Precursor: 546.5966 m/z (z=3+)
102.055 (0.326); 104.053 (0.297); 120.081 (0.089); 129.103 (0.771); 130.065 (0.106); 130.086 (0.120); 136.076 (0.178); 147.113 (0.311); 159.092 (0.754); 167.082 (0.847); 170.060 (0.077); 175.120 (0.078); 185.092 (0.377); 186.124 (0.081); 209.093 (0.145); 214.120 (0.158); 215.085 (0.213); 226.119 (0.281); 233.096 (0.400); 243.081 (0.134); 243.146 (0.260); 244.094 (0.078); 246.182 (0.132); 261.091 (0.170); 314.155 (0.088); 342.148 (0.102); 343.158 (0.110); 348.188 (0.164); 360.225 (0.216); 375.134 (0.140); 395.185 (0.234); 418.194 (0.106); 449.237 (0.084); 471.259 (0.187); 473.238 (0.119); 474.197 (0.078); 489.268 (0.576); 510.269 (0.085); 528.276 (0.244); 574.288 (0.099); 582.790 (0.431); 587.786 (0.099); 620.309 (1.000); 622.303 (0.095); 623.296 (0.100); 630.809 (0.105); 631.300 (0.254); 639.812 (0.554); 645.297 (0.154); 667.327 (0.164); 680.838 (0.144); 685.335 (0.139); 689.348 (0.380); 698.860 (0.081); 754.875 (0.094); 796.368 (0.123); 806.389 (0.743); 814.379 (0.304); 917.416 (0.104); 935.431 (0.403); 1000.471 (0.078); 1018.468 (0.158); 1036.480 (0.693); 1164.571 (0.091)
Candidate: EMVNKTEWMENVK (99%)
Monoisotopic mass: 1636.7589 Da
Precursor error: +5.5 ppm
Bond coverage: 11 of 12
Taxon: Methanococcus maripaludis
Precursor neutral mass: 1636.768 Da
Peak labels: 102.055 = a(1); 104.053 = imm(M); 129.103 = y(1)-H2O; 130.086 = y(1)-NH3; 147.113 = y(1); 159.092 = imm(W); 186.124 = internal VN-CO; 214.120 = internal VN; 233.096 = a(2); 243.081 = b(2)-H2O; 243.146 = internal NK; 244.094 = internal EN; 246.182 = y(2); 261.091 = b(2); 342.148 = b(3)-H2O; 360.225 = y(3); 375.134 = internal MEN; 395.185 = y(6)-NH3(2+); 471.259 = y(4)-H2O; 473.238 = internal NKTE; 489.268 = y(4); 582.790 = y(9)(2+); 620.309 = y(5); 630.809 = y(10)-H2O(2+); 631.300 = y(10)-NH3(2+); 639.812 = y(10)(2+); 680.838 = y(11)-NH3(2+); 685.335 = b(6)-H2O; 689.348 = y(11)(2+); 806.389 = y(6); 814.379 = b(7)-H2O; 917.416 = y(7)-H2O; 935.431 = y(7); 1018.468 = b(8); 1036.480 = y(8); 1164.571 = y(9)

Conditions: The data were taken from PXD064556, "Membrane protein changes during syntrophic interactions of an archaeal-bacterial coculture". The study's record names Nitratidesulfovibrio vulgaris str. Hildenborough and Methanococcus maripaludis S2. Sample details: treatment: monoculture; material: whole cells; medium: CCMA medium, anaerobic, 37 °C; time: stationary phase. The peptides come from proteins digested with trypsin. Fragmentation by HCD; spectra measured on Orbitrap Exploris 480.